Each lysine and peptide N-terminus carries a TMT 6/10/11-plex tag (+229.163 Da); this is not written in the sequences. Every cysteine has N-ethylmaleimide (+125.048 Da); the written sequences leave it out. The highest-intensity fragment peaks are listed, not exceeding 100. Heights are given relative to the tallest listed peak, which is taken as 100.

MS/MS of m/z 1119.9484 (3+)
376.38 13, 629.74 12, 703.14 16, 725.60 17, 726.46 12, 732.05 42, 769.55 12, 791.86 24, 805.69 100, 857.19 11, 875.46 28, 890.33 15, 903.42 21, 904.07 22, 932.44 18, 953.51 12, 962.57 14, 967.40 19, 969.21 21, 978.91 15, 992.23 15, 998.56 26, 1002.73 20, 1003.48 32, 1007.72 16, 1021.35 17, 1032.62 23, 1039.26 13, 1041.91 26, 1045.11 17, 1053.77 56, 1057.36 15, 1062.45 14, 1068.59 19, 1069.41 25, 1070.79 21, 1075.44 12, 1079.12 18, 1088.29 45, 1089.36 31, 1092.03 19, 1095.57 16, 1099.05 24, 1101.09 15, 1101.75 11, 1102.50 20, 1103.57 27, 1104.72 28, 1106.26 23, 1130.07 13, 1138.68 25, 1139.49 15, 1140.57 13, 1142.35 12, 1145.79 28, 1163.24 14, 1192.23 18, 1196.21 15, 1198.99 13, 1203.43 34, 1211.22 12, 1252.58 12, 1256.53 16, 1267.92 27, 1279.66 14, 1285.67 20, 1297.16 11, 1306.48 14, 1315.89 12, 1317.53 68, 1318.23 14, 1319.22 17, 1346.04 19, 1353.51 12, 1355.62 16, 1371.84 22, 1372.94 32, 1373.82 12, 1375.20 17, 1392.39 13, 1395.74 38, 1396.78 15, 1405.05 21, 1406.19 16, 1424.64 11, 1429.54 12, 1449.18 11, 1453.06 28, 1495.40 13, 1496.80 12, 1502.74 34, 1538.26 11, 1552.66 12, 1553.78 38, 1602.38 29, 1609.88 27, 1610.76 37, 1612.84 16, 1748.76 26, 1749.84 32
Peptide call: KLDALTTGFGFPVGAATLADEVGVDVAQH 99%
Calculated mass: 3356.8022 Da
Mass error: +6.3 ppm
Explained intensity: 33%
Backbone bonds with an ion: 16 of 28
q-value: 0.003
From protein: Trifunctional enzyme subunit alpha, mitochondrial (Hadha, Q8BMS1)
Taxon: Mus musculus
Measured neutral mass: 3356.823 Da
Termini: one end was not made by the enzyme
Residues whose order the peaks leave open: K1-T7, G8-G10, P12-V13, L18-A19, A27-H29
Peak annotations: 953.51 y9 | 1068.59 y10 | 1252.58 y12 | 1353.51 y13 | 1424.64 y14 | 1552.66 y16 | 1748.76 y18 | 1079.12 y22(2+) | 732.05 b10(2+) | 1609.88 b11 | 805.69 b11(2+) | 932.44 b14(2+) | 1003.48 b16(2+) | 1053.77 b17(2+) | 1145.79 b19(2+) | 1203.43 b20(2+) | 1267.92 b21(2+) | 1317.53 b22(2+) | 1346.04 b23(2+) | 1395.74 b24(2+) | 1453.06 b25(2+) | 1502.74 b26(2+) | 1749.84 y18 isotope

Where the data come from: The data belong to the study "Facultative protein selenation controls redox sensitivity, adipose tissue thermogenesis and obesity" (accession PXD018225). The sample comes from Mus musculus. The proteins underwent trypsin digestion. Acquisition: CID on LTQ Orbitrap Velos. The fragment scans are low resolution (about ±0.5 m/z).